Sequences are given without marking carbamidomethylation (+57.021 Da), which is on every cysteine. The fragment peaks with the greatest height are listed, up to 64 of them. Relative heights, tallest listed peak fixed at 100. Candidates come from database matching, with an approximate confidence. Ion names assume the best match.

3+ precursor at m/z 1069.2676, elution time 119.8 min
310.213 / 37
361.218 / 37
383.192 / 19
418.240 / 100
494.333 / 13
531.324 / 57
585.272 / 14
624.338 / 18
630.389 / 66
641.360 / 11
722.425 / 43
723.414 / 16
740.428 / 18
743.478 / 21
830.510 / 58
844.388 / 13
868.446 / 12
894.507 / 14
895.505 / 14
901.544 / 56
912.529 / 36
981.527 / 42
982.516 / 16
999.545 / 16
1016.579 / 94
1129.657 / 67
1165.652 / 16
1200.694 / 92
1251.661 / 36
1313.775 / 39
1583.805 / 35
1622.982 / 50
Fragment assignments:
y3+ +SVR 361.218
y4+ +G 418.240
y5+ +L 531.324
y6+ +V 630.389
y7+ +L 743.478
y8+ +S 830.510
y9+ +A 901.544
y10+ +D 1016.579
y11+ +L 1129.657
y12+ +A 1200.694
y13+ +L 1313.775
y16+ +PVL 1622.982
b7+ 641.360
b8+ +V 740.428
b11+ +TAS 999.545
b17+ 1583.805
b7-NH3+ 624.338
b8-H2O+ 722.425
b10-H2O+ 894.507
b11-H2O+ 981.527
b11-NH3+ 982.516
int(PVL) 310.213
int(PIGD) 383.192
int(PVLLA) 494.333
int(PIGDMA) 585.272
b10-H2O+ isotope 895.505
Assignment: ATLAGNLVTASPIGDMAPVLLALDASLVLGSVR (99%)
Mods: none | Chemical formula: C142H245N37O44S | Error: +0.6 ppm | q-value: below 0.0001 | Precursor neutral mass: 3204.781 Da

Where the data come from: The sample was obtained from Myxococcus xanthus DK 1622. Experimental condition: strain: DK1622 derivative. Digestion was done with trypsin. Acquired on Q Exactive.